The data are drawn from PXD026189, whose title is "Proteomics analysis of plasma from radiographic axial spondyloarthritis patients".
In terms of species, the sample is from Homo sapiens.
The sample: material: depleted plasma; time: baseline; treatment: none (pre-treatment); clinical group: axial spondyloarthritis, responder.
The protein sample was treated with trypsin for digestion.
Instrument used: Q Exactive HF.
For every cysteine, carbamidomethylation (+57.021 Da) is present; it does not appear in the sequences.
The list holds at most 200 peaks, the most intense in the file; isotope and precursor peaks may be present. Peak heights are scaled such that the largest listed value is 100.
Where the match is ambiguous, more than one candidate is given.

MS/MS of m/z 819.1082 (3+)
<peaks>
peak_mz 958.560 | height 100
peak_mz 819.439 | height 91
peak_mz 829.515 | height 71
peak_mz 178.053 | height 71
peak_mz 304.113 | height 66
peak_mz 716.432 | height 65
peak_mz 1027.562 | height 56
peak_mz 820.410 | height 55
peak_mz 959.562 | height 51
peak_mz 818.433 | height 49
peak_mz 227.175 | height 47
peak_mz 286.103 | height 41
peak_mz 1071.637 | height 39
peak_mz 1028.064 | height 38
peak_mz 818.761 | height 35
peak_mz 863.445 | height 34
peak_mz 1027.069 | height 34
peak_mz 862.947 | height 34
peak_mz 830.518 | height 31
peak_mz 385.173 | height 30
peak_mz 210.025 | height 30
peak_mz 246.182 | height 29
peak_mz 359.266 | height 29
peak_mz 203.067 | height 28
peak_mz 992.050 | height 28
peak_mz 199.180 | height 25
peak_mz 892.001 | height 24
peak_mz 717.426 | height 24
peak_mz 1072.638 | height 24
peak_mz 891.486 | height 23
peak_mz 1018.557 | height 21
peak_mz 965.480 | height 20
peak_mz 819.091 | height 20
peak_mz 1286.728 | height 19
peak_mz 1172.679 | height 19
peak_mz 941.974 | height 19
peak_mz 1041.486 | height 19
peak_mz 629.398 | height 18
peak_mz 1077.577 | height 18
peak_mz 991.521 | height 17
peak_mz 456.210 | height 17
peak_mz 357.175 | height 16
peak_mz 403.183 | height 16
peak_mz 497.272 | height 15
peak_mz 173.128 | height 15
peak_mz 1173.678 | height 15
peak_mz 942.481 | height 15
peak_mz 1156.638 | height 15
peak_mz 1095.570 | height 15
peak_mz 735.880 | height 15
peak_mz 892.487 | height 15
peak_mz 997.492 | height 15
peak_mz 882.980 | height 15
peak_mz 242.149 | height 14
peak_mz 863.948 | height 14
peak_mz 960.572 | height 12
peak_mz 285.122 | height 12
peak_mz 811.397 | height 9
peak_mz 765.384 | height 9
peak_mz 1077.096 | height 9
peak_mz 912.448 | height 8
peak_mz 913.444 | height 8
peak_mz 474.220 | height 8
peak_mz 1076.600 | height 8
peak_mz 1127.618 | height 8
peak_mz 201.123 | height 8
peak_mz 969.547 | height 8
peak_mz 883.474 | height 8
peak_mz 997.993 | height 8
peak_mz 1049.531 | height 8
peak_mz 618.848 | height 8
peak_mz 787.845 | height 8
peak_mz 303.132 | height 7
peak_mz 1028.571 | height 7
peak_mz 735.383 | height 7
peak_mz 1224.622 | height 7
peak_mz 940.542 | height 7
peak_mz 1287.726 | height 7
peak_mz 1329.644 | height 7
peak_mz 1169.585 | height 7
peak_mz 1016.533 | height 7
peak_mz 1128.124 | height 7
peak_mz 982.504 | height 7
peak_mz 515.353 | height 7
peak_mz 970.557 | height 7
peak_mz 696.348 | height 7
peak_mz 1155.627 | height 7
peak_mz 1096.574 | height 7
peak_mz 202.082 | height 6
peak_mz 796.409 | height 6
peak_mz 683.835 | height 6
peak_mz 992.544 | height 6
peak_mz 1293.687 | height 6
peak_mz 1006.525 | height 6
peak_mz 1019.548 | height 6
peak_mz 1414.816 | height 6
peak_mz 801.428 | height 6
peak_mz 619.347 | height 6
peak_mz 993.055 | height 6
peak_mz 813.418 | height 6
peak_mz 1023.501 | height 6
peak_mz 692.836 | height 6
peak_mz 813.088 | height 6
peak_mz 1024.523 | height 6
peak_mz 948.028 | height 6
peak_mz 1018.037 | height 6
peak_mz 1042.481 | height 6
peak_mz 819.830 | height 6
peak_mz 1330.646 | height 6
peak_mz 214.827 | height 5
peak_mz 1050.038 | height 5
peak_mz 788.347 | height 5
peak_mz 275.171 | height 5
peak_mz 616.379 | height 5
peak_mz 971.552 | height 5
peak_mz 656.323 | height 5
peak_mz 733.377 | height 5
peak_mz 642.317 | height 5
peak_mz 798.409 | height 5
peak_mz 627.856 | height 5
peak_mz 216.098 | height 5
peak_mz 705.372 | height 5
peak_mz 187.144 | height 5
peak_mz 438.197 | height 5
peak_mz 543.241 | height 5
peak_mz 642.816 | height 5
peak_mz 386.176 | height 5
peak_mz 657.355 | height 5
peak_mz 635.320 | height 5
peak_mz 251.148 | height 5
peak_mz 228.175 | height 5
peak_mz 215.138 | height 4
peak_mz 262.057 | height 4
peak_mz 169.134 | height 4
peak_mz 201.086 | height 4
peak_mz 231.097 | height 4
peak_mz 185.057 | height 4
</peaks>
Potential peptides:
1. SN(deam)TVASLHTEKNTLELSNGVIVK 0.95
PTMs: deamidation on N2 | Bond coverage: 19 of 22 | Source protein: Apolipoprotein B-100 (APOB, P04114) | Protein's organism: Homo sapiens | Order not shown by the fragments: S1-N2, G19-V20, V22-K23
Fragment ions: internal TV-CO 173.128 | b2-H2O+ 185.057 | internal TL-CO 187.144 | internal TV 201.123 | internal SN 202.082 | b2+ 203.067 | internal TL 215.138 | internal NT 216.098 | internal TE 231.097 | y2+ 246.182 | internal LH 251.148 | b3-H2O+ 286.103 | b3+ 304.113 | y3+ 359.266 | b4-H2O+ 385.173 | b4-H2O+ iso1 386.176 | b4+ 403.183 | b5-H2O+ 456.210 | b5+ 474.220 | y5+ 515.353 | b6-H2O+ 543.241 | y6+ 629.398 | b12++ 642.317 | b12++ iso1 642.816 | b7-H2O+ 656.323 | b13-H2O++ 683.835 | b13++ 692.836 | y7+ 716.432 | b8+ 811.397 | y8+ 829.515 | y8+ iso1 830.518 | y16-NH3++ 882.980 | y16-NH3++ iso1 883.474 | y16++ 891.486 | b9+ 912.448 | b9+ iso1 913.444 | y9-H2O+ 940.542 | y17++ 948.028 | y9+ 958.560 | y9+ iso1 959.562 | y9+ iso2 960.572 | y19-NH3++ 1018.557 | y19++ 1027.069 | y19++ iso1 1027.562 | y19++ iso2 1028.064 | y19++ iso3 1028.571 | b10+ 1041.486 | b10+ iso1 1042.481 | y10+ 1071.637 | y10+ iso1 1072.638 | y20++ 1076.600 | y20++ iso1 1077.096 | b11+ 1169.585 | y11+ 1172.679 | y11+ iso1 1173.678 | y12+ 1286.728 | y12+ iso1 1287.726 | y13+ 1414.816